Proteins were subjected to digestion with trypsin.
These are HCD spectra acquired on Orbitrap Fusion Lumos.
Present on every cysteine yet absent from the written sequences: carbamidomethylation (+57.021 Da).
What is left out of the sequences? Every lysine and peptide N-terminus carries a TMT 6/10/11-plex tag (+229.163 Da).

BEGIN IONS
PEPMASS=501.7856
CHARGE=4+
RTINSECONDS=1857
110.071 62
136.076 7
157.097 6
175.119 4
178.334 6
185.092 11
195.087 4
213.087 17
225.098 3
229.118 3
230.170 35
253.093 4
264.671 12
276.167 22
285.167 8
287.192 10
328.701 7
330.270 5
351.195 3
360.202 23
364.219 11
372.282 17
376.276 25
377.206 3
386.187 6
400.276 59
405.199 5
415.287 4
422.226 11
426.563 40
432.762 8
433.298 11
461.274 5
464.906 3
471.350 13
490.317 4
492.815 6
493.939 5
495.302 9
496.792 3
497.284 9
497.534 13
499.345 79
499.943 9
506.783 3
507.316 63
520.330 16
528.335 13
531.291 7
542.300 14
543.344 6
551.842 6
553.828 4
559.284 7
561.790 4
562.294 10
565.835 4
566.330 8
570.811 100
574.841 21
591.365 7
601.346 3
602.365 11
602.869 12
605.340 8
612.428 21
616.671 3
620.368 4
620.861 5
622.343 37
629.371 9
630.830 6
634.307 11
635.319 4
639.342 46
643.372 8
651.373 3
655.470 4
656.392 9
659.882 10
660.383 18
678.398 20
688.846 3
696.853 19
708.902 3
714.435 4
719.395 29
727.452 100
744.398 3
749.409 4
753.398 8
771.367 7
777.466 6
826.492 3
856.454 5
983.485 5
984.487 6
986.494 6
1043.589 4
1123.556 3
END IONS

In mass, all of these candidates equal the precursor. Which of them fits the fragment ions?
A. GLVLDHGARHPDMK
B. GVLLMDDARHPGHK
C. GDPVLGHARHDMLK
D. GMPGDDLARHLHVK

Answer: A (GLVLDHGARHPDMK). b and y ions matched to peaks: 26 for A, 7 for B, 2 for C and 6 for D.

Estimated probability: 99%
Peak annotations:
ion	m/z
imm(H)	110.071
int(PD-CO)	185.092
int(HG)	195.087
int(PD)	213.087
int(DH-CO)	225.098
int(LD)	229.118
cleaved tag	230.170
int(DH)	253.093
int(GAR)	285.167
b1	287.192
y4-H2O^2	351.195
y4^2	360.202
a2	372.282
y1	376.276
b2	400.276
int(HGAR)	422.226
y9^3	426.563
b6^2	432.762
b7^2	461.274
y10^3	464.906
a3	471.350
b8^2	496.792
p-H2O^4	497.284
p-NH3^4	497.534
b3	499.345
b12^3	499.943
y6^2	506.783
y2	507.316
y7^2	542.300
y8-NH3^2	562.294
b9-H2O^2	565.835
b9-NH3^2	566.330
y8^2	570.811
b9^2	574.841
b4	612.428
y3	622.343
y9-NH3^2	630.830
y9^2	639.342
b10^2	643.372
y10^2	696.853
y4	719.395
b5	727.452
y11-H2O^2	744.398
b12^2	749.409
y11^2	753.398
y5	856.454